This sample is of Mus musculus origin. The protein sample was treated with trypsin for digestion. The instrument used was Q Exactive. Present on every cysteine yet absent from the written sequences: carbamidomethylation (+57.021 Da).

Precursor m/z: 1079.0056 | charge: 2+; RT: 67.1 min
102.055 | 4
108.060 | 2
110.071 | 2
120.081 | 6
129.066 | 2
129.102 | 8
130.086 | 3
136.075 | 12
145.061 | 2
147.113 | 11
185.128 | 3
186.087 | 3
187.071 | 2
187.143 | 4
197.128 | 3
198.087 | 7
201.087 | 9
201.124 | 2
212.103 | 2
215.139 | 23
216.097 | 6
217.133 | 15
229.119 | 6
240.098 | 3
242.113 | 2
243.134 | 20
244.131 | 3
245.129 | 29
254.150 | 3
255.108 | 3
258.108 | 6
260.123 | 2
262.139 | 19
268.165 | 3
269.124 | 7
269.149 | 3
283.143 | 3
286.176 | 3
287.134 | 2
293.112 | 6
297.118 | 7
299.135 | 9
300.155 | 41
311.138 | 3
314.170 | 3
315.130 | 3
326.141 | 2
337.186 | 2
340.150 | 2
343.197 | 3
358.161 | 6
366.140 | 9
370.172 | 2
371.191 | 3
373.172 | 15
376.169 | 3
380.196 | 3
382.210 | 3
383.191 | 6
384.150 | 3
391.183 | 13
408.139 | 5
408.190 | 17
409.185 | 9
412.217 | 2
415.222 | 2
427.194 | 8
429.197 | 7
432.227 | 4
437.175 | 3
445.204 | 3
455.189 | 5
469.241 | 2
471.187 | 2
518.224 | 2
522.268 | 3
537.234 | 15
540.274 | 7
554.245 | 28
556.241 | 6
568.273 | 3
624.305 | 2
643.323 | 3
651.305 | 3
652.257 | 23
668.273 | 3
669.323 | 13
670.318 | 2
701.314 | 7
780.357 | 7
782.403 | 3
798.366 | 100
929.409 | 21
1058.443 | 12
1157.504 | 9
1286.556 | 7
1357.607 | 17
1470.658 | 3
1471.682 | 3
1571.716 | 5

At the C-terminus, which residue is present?
Lysine (K)

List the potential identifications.
LEGAGSATIAEVEMPFYEDK
Conf.: 99%

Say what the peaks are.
[(102.055, "Imm-E"), (120.081, "Imm-F"), (129.066, "int GA"), (129.102, "y1-H2O"), (130.086, "y1-NH3"), (136.075, "Imm-Y"), (145.061, "int GS"), (147.113, "y1"), (185.128, "int IA"), (186.087, "int GAG"), (187.071, "int EG"), (198.087, "int AGS-H2O"), (201.087, "int AE"), (201.124, "int EV-CO"), (215.139, "a2"), (216.097, "int AGS"), (217.133, "int PF-CO"), (229.119, "int EV"), (240.098, "int EGA-H2O"), (242.113, "int SAT-H2O"), (243.134, "b2"), (244.131, "y2-H2O"), (245.129, "int PF"), (258.108, "int EGA"), (260.123, "int SAT"), (262.139, "y2"), (268.165, "int ATI-H2O"), (283.143, "int FY-CO"), (286.176, "int ATI"), (287.134, "int AGSA"), (293.112, "int YE"), (300.155, "b3"), (311.138, "int FY"), (314.170, "int IAE"), (315.130, "int EGAG"), (340.150, "int EVE-H2O"), (343.197, "a4"), (358.161, "int EVE"), (371.191, "b4"), (373.172, "y3-H2O"), (376.169, "int MPF"), (391.183, "y3"), (408.139, "int YED"), (408.190, "int PFY"), (429.197, "int AEVE"), (537.234, "int PFYE"), (554.245, "y4"), (568.273, "b7-H2O"), (652.257, "int PFYED"), (669.323, "b8-H2O"), (701.314, "y5"), (780.357, "y6-H2O"), (782.403, "b9-H2O"), (798.366, "y6"), (929.409, "y7"), (1058.443, "y8"), (1157.504, "y9"), (1286.556, "y10"), (1357.607, "y11"), (1470.658, "y12"), (1571.716, "y13")]

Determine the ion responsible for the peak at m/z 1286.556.
The ion observed at m/z 1286.556 is y10. It represents the last 10 residues (EVEMPFYEDK), charge 1+.

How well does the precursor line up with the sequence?
The calculated m/z comes out at 1079.0065, for an error of -0.8 ppm.